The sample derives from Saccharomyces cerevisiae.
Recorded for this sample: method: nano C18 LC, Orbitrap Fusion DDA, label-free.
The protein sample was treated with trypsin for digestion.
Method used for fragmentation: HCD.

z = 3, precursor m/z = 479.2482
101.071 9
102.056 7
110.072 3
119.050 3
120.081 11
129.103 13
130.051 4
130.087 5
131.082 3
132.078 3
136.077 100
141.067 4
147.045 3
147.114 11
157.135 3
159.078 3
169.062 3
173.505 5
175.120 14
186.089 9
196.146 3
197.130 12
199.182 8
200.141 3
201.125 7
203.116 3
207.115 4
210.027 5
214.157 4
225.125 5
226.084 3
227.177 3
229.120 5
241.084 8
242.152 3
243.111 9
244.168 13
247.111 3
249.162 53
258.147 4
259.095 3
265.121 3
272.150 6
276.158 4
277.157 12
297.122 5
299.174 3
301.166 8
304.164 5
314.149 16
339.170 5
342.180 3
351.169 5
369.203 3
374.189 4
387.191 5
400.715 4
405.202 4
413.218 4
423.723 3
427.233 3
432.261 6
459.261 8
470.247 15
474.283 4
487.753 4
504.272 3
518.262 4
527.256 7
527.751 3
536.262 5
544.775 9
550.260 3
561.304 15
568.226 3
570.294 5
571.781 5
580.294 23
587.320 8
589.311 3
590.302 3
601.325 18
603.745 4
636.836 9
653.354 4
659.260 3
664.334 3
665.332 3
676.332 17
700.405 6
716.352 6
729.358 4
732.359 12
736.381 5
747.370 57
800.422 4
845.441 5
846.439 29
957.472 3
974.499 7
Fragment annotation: 175.120: y1+; 304.164: y2+; 432.261: y3+; 561.304: y4+; 676.332: y5+; 747.370: y6+; 374.189: y6++; 846.439: y7+; 423.723: y7++; 974.499: y8+; 487.753: y8++; 544.775: y9++; 580.294: y10++; 636.836: y11++; 277.157: b2+; 590.302: b5+; 272.150: y4-H2O++; 729.358: y6-H2O+; 957.472: y8-NH3+; 536.262: y9-NH3++; 571.781: y10-NH3++; 249.162: a2+; 186.089: int. AN; 243.111: int. NQ; 258.147: int. EK; 299.174: int. LAN; 314.149: int. ANQ; 342.180: int. NQV; 387.191: int. EKE; 413.218: int. ANQV; 427.233: int. LANQ; 101.071: immonium Q; 102.056: immonium E; 136.077: immonium Y
Peptide: YLANQVADEKER (99%)
Elemental formula: C61H98N18O22
Calculated monoisotopic mass: 1434.7103 Da
Matched intensity: 57%
Backbone bonds with an ion: 11 of 11
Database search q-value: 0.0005
Protein match: Elongation factor 1-gamma 2 (TEF4, P36008)
Order taken from the database: none